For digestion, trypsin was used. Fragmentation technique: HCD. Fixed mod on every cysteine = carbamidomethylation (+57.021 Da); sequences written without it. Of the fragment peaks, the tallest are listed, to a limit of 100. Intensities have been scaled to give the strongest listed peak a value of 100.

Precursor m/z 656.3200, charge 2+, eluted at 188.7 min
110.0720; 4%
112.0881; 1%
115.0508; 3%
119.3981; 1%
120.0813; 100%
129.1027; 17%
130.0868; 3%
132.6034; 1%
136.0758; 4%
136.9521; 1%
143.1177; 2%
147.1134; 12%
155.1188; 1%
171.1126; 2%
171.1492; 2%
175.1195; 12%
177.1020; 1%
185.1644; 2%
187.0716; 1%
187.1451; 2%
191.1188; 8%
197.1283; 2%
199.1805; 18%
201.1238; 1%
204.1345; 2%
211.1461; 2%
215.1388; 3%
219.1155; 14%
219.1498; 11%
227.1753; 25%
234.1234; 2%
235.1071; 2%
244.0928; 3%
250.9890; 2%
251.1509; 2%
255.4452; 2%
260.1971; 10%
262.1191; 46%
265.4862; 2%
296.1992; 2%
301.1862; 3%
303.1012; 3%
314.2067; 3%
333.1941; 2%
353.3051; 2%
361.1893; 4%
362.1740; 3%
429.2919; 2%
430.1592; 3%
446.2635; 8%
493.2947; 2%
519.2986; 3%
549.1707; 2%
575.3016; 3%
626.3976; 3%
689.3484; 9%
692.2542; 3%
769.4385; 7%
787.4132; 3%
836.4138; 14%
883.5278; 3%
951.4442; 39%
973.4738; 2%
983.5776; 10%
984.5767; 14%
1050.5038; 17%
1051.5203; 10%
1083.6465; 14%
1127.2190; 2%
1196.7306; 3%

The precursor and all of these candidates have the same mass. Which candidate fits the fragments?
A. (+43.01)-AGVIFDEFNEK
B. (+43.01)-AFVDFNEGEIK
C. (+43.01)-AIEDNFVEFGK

Selected: B, (+43.01)-AFVDFNEGEIK.

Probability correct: 0.90
Assigned peaks: b1 = 115.0508, imm F = 120.0813, y1-H2O = 129.1027, y1-NH3 = 130.0868, y1 = 147.1134, internal EG = 187.0716, a2 = 234.1234, internal NE = 244.0928, y2 = 260.1971, b2 = 262.1191, a3 = 333.1941, b3 = 361.1893, internal FVD = 362.1740, internal NEGE = 430.1592, y4 = 446.2635, y5 = 575.3016, y6 = 689.3484, y7 = 836.4138, y8 = 951.4442, y9 = 1050.5038